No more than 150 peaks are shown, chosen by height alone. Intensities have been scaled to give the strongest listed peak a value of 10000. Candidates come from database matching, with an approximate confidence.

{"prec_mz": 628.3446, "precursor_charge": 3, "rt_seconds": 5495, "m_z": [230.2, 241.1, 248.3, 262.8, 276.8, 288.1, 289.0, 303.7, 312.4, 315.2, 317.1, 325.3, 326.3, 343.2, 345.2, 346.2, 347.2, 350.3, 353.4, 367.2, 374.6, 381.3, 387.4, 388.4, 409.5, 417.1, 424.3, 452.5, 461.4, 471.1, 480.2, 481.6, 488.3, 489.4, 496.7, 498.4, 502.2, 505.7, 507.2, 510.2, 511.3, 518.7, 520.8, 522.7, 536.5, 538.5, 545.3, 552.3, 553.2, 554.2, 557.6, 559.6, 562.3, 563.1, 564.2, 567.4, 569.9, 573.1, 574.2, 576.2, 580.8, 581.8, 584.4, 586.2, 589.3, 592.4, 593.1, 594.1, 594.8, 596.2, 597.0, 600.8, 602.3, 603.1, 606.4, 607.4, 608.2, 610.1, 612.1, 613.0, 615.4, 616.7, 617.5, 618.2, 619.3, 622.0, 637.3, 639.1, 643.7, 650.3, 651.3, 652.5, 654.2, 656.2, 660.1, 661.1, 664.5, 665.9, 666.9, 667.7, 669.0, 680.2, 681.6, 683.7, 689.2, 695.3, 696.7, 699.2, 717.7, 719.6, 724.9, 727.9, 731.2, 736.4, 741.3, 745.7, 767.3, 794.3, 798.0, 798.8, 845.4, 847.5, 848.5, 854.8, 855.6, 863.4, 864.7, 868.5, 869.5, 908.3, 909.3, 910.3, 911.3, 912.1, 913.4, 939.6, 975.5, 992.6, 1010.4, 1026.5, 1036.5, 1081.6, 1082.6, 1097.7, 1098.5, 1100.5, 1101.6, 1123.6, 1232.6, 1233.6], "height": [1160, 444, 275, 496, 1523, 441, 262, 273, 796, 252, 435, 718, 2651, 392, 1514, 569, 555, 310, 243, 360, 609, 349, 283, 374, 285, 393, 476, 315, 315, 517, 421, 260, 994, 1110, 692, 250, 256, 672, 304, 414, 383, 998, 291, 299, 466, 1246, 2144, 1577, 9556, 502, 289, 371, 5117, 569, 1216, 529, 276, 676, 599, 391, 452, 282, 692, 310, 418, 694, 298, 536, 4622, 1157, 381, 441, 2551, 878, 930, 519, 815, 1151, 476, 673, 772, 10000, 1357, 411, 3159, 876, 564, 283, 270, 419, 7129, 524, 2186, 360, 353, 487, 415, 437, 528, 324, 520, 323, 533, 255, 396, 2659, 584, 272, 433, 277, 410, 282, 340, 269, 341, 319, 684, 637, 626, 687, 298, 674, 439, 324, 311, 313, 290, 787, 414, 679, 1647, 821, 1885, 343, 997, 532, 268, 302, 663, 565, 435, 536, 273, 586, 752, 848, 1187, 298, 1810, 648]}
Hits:
1. (+229.16)-HNAVPVQNVMFEIR, very high
Modified residues: a TMT 6/10/11-plex tag on the N-terminus | Chemical formula: C81[13C]4H136N23[15N]O22S | Precursor error: +1.8 ppm | Share of listed intensity explained: 32% | Bond coverage: 10 of 13 | Order taken from the database: N2-A3, P5-V6, I13-R14
Peak identities:
* 288.1 = y2
* 417.1 = y3
* 564.2 = y4
* 695.3 = y5
* 794.3 = y6
* 1036.5 = y8
* 518.7 = y8++
* 1232.6 = y10
* 616.7 = y10++
* 367.2 = b1
* 552.3 = b3
* 276.8 = b3++
* 651.3 = b4
* 326.3 = b4++
* 847.5 = b6
* 975.5 = b7
* 488.3 = b7++
* 545.3 = b8++
* 594.8 = b9++
* 652.5 = b4 M+1
* 848.5 = b6 M+1
* 1233.6 = y10 M+1

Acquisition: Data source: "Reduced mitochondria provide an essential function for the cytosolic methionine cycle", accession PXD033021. In terms of species, the sample is from Paratrimastix pyriformis. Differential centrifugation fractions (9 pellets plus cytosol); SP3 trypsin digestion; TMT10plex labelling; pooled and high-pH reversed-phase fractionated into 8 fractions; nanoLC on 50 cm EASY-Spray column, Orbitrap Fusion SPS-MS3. The sample: material: cells; tmt channels: differential centrifugation subcellular fractions (LOPIT). Proteolysis: trypsin. Spectra were acquired by CID fragmentation; the instrument was Orbitrap Fusion. Fragment m/z values are accurate only to about 0.5.